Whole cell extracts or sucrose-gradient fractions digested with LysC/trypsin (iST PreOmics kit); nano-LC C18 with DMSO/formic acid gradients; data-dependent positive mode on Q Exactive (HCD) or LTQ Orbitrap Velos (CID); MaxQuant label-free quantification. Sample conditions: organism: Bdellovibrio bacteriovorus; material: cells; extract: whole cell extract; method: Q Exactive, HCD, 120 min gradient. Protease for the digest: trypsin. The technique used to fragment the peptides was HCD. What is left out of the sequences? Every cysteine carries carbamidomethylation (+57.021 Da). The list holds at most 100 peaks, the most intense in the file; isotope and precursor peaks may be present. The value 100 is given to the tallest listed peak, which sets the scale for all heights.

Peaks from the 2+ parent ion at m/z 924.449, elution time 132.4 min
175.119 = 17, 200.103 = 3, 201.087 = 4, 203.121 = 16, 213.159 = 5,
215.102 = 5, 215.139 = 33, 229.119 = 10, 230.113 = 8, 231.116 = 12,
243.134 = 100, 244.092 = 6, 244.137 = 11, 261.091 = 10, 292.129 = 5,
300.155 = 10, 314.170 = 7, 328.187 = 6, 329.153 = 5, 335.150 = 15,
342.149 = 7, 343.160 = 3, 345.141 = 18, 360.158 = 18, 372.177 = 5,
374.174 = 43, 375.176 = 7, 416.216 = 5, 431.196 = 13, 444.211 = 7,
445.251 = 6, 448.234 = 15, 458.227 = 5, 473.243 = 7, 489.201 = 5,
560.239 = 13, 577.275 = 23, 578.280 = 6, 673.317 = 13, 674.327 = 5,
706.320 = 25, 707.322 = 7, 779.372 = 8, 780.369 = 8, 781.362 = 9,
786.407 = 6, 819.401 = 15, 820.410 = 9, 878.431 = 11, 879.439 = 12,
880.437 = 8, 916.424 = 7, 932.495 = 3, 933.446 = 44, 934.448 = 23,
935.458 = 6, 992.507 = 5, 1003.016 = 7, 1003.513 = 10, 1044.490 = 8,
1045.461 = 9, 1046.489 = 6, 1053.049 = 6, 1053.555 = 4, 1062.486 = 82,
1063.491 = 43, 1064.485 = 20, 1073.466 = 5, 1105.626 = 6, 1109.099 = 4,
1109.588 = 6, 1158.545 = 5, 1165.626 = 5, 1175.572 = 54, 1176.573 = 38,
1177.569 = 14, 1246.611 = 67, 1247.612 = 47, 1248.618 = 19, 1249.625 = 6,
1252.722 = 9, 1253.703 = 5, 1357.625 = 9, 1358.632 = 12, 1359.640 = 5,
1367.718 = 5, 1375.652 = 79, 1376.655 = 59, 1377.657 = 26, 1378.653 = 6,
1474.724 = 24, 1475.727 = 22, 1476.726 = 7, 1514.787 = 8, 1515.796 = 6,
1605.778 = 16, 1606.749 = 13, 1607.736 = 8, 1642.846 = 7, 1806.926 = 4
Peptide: IEMVEAIENLEEICR [likely, 70%] or IEMVEALENLEEICR [unlikely, 25%]
Mass alone cannot separate the I and L versions.
Precursor neutral mass: 1846.883 Da
What each peak is, taking the likeliest candidate: 175.119 -> y1, 201.087 -> internal-EA, 203.121 -> internal-MV-28, 215.139 -> a2, 229.119 -> internal-VE, 231.116 -> internal-MV, 243.134 -> b2, 244.092 -> internal-EN, 244.137 -> b2 13C, 261.091 -> internal-EM, 300.155 -> internal-VEA, 314.170 -> internal-EAI, 335.150 -> y2, 342.149 -> internal-EMV-18, 360.158 -> internal-EMV, 372.177 -> internal-LEE, 374.174 -> b3, 375.176 -> b3 13C, 431.196 -> internal-MVEA, 445.251 -> a4, 448.234 -> y3, 473.243 -> b4, 489.201 -> internal-EMVE, 577.275 -> y4, 578.280 -> y4 13C, 673.317 -> b6, 674.327 -> b6 13C, 706.320 -> y5, 707.322 -> y5 13C, 786.407 -> b7, 819.401 -> y6, 820.410 -> y6 13C, 916.424 -> y7-17, 933.446 -> y7, 934.448 -> y7 13C, 935.458 -> y7 13C2, 1045.461 -> y8-17, 1062.486 -> y8, 1063.491 -> y8 13C, 1064.485 -> y8 13C2, 1158.545 -> y9-17, 1175.572 -> y9, 1176.573 -> y9 13C, 1177.569 -> y9 13C2, 1246.611 -> y10, 1247.612 -> y10 13C, 1248.618 -> y10 13C2, 1249.625 -> y10 13C3, 1358.632 -> y11-17, 1359.640 -> y11-17 13C, 1375.652 -> y11, 1376.655 -> y11 13C, 1377.657 -> y11 13C2, 1378.653 -> y11 13C3, 1474.724 -> y12, 1475.727 -> y12 13C, 1476.726 -> y12 13C2